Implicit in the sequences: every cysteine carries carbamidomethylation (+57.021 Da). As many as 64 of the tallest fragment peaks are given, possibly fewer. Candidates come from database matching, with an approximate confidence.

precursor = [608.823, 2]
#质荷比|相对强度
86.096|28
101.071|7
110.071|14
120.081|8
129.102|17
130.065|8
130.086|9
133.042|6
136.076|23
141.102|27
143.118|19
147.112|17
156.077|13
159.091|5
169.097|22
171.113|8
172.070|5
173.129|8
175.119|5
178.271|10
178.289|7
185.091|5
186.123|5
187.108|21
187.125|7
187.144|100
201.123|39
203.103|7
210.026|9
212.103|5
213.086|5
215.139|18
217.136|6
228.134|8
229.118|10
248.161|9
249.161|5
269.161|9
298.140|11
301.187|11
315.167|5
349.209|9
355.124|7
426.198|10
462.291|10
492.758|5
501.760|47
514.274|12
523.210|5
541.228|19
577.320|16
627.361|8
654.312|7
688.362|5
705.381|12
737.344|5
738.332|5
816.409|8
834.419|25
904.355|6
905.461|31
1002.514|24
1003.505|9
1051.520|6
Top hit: TLPAEQDLTTK
ID confidence: 99%
Elemental formula: C52H89N13O20 | Backbone bonds with an ion: 9 of 10 | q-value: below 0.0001 | Protein's organism: Homo sapiens
Identified fragments: 86.10 (Imm-L/I), 101.07 (Imm-Q), 129.10 (y1-H2O), 130.09 (y1-NH3), 141.10 (int(PA-CO)), 147.11 (y1), 169.10 (int(PA)), 185.09 (int(TT-H2O)), 187.14 (a2), 201.12 (int(DL-CO)), 203.10 (int(TT)), 215.14 (b2), 229.12 (int(DL)), 248.16 (y2), 298.14 (int(PAE)), 349.21 (y3), 426.20 (int(PAEQ)), 462.29 (y4), 492.76 (y9-H2O++), 501.76 (y9++), 541.23 (int(PAEQD)), 577.32 (y5), 654.31 (int(PAEQDL)), 688.36 (y6-NH3), 705.38 (y6), 737.34 (b7-H2O), 738.33 (b7-NH3), 816.41 (y7-H2O), 834.42 (y7), 905.46 (y8), 1002.51 (y9)

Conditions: Organism(s): Homo sapiens. Protease for the digest: trypsin. Measured on Thermo Orbitrap Fusion Lumos Tribrid (HCD).